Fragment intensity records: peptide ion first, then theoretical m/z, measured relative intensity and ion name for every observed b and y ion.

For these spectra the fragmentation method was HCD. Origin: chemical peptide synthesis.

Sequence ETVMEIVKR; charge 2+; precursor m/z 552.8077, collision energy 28
175.119:1971 y1
231.098:1831 b2
303.214:1267 y2
322.708:282 y5²⁺
330.166:1127 b3
388.228:2394 y6²⁺
402.282:2394 y3
437.763:3662 y7²⁺
461.206:282 b4
488.286:1831 y8²⁺
515.366:3804 y4
590.249:423 b5
644.409:6763 y5
703.333:141 b6
775.449:10000 y6
874.518:4365 y7
975.566:282 y8

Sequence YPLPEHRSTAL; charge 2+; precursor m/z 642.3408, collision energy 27
261.123:3076 b2
374.207:1923 b3
455.741:3076 y8²⁺
512.283:2307 y9²⁺
541.275:769 b9²⁺
547.320:385 y5
560.809:2307 y10²⁺
576.793:1538 b10²⁺
684.379:769 y6
910.474:10000 y8
1023.558:2307 y9

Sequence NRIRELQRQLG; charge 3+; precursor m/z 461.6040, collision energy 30
189.123:2258 y2
270.672:3547 b4²⁺
271.151:1613 b2
335.193:3547 b5²⁺
384.235:1613 b3
391.735:968 b6²⁺
455.764:3547 b7²⁺
473.283:2258 y4
500.288:2581 y8²⁺
533.815:10000 b8²⁺
556.830:9678 y9²⁺
601.342:3872 y5
714.426:3547 y6
843.468:1613 y7

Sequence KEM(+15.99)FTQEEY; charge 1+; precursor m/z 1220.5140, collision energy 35
182.081:3809 y1
258.145:7144 b2
311.124:476 y2
405.180:10000 b3
440.166:2856 y3
552.249:8730 b4
568.225:3015 y4
653.296:8252 b5
669.273:2222 y5
781.355:6665 b6
910.398:6509 b7
1039.440:5396 b8

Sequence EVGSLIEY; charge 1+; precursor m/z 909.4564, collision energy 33
182.081:952 y1
229.118:4524 b2
286.140:2856 b3
311.124:2620 y2
373.172:9048 b4
424.208:952 y3
486.256:10000 b5
599.340:2620 b6
728.383:952 b7

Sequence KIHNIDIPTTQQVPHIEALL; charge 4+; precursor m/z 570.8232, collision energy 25
132.102:10000 y1
245.186:1087 y2
361.203:652 b6²⁺
379.245:217 b3
417.745:2174 b7²⁺
421.235:109 b11³⁺
463.921:217 b12³⁺
466.272:978 b8²⁺
493.288:109 b4
516.795:1414 b9²⁺
567.319:1305 b10²⁺
606.372:326 b5
612.676:217 b16³⁺
631.349:1522 b11²⁺
655.690:1631 b17³⁺
679.369:9673 b18³⁺
680.369:2174 y18³⁺
695.378:1957 b12²⁺
717.064:652 b19³⁺
718.064:217 y19³⁺
721.399:870 b6
723.901:761 y13²⁺
744.912:1740 b13²⁺
792.461:978 y7
834.483:3696 b7
861.968:217 b15²⁺
891.530:217 y8
918.510:217 b16²⁺
983.031:761 b17²⁺
1018.550:9673 b18²⁺
1020.050:1957 y18²⁺
1032.584:326 b9

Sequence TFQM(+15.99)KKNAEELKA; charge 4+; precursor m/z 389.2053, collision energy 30
218.150:7998 y2
249.123:2100 b2
322.501:300 b8³⁺
331.234:5098 y3
390.707:500 b6²⁺
435.899:1500 y11³⁺
447.729:1000 b7²⁺
451.751:1100 y8²⁺
460.277:3799 y4
483.247:2800 b8²⁺
484.922:10000 y12³⁺
515.798:600 y9²⁺
547.769:500 b9²⁺
589.319:5000 y5
653.345:900 y11²⁺
660.356:1400 y6
774.399:600 y7

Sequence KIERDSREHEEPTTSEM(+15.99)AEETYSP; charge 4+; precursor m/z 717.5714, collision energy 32
116.071:10000 y1
203.103:4900 y2
502.915:300 b12³⁺
576.299:300 b9²⁺
640.821:400 b10²⁺
642.357:900 b5
691.316:3101 b17³⁺
705.342:2600 b11²⁺
714.996:1100 b18³⁺
758.010:1200 b19³⁺
801.024:600 b20³⁺
804.392:1000 b13²⁺
834.706:600 b21³⁺
854.916:800 b14²⁺
898.432:700 b15²⁺
962.953:2700 b16²⁺
1036.471:1300 b17²⁺
1071.990:700 b18²⁺
1136.511:500 b19²⁺
1201.032:400 b20²⁺